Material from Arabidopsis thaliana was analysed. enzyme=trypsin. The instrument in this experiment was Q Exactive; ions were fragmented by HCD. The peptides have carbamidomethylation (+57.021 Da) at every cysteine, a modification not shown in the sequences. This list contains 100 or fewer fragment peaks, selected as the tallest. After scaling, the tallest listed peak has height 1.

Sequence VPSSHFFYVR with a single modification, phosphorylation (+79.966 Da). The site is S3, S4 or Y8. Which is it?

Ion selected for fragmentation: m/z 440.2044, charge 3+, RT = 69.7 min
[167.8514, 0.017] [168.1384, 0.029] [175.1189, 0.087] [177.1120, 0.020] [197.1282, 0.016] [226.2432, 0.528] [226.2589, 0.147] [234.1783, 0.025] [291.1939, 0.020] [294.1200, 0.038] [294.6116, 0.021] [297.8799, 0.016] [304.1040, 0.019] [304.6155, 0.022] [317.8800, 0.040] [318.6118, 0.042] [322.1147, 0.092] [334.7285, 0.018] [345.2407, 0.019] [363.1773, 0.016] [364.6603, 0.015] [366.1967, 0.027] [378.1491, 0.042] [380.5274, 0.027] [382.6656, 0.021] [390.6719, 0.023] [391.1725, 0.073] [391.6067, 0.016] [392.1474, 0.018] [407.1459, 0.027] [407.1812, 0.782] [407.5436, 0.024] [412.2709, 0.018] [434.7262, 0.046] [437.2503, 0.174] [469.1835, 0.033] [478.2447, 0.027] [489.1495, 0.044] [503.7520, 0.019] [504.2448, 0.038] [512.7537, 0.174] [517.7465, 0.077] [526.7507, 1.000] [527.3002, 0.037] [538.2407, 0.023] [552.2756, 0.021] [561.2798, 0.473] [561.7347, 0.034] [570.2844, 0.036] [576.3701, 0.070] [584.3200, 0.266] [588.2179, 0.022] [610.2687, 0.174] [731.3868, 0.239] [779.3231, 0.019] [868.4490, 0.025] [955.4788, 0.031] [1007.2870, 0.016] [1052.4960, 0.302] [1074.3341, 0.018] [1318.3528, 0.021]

Checked against y7++ at 478.2447 and y7 at 955.4788: S3 fits, no fit for S4. y3 at 437.2503, y4 at 584.3200 and y5 at 731.3868 will fit S3 but will not fit Y8. The modified residue is S3: VPS[+79.9663]SHFFYVR.

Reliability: 98%
Assigned peaks: 175.1189 is y1 | 437.2503 is y3 | 584.3200 is y4 | 731.3868 is y5 | 366.1967 is y5++ | 868.4490 is y6 | 434.7262 is y6++ | 955.4788 is y7 | 478.2447 is y7++ | 610.2687 is y9++ | 407.1812 is y9+++ | 197.1282 is b2 | 588.2179 is b5 | 294.6116 is b5++ | 512.7537 is y8-H3PO4++ | 561.2798 is y9-H3PO4++ | 407.5436 is parent-H3PO4+++ | 489.1495 is internal PS[+79.9663]SH